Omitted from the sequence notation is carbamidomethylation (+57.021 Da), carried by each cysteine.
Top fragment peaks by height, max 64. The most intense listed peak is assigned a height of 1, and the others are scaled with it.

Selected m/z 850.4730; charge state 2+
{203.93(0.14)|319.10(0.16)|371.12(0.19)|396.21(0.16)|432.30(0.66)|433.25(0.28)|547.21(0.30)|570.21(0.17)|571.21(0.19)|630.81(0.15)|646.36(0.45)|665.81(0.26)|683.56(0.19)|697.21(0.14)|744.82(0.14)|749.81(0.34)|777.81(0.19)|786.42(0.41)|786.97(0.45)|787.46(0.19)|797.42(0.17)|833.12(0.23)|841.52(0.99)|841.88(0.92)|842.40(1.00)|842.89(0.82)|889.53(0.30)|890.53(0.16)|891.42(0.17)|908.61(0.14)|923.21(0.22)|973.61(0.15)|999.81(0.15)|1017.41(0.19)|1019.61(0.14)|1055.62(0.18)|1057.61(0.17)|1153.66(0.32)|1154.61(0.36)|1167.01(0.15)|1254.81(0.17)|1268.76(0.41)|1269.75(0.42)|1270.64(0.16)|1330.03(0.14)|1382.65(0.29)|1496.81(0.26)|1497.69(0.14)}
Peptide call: KIEAAGLQGSVVDIDGK
Certainty: 0.99
Alternative assignments: none close
Chemical formula: C73H126N20O26
Theoretical neutral mass: 1698.9152 Da
Error: +9.5 ppm
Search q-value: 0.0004
Species: Desulfococcus multivorans
Precursor neutral mass: 1698.931 Da
Peak identities:
mz,ion
203.93,y2
319.10,y3
432.30,y4
547.21,y5
646.36,y6
889.53,y9
1017.41,y10
786.42,y16 2+
371.12,b3
570.21,b6
683.56,b7
1153.66,b12
1268.76,b13
1496.81,b15
841.52,prec-H2O 2+
842.40,prec-NH3 2+
890.53,y9 isotope
1497.69,b15 isotope

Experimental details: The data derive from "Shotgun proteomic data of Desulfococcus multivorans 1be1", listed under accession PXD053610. The sample originates from Desulfococcus multivorans DSM 2059. Cell pellets lysed in urea/thiourea buffer, reduced (DTT), alkylated (iodoacetamide), trypsin in-solution digest; nanoLC trap-column with 25 cm C18, 240-min gradient; captive spray ESI, amaZon speed ETD ion trap, positive mode, top-20 MS/MS. Sample details: strain: 1be1 (DSM 2059); material: cells; extract: whole-cell lysate, tryptic digest (soluble proteins, shotgun). Protease used: trypsin. Spectra from Bruker Daltonics amaZon series. Fragments were measured at unit resolution, so match them within 0.5 m/z.